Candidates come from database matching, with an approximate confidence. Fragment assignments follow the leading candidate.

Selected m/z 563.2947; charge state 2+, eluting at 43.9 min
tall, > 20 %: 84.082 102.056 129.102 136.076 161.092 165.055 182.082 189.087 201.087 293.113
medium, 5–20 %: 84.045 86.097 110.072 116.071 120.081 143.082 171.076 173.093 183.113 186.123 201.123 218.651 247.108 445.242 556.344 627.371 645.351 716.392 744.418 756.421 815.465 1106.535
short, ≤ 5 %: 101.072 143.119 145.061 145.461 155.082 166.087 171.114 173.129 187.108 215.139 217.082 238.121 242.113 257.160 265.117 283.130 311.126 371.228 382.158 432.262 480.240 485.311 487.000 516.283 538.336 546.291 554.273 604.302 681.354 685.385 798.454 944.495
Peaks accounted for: 182.082 is y1, 311.126 is y2, 382.158 is y3, 681.354 is y6, 189.087 is b2, 445.242 is b5, 546.291 is b6, 645.351 is b7, 744.418 is b8, 815.465 is b9, 944.495 is b10, 293.113 is y2-H2O, 171.076 is b2-H2O, 242.113 is b3-H2O, 161.092 is a2, 143.119 is int VA-CO, 171.114 is int VA, 173.093 is int AE-CO, 173.129 is int TV-CO, 183.113 is int TV-H2O, 186.123 is int GK, 201.087 is int AE, 201.123 is int TV, 257.160 is int AGK, 371.228 is int TVVA, 84.045 is imm. E-H2O, 84.082 is imm. K-NH3, 102.056 is imm. E, 136.076 is imm. Y
What it could be:
- TSAGKTVVAEY, 99%
Precursor error: +3.1 ppm | Share of listed intensity explained: 68% | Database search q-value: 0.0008 | Species: Homo sapiens

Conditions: Sample organism: Homo sapiens. The sample: extract: MHC class I immunoprecipitated peptides. No protease step here; the peptides were measured undigested. MS/MS acquired on orbitrap.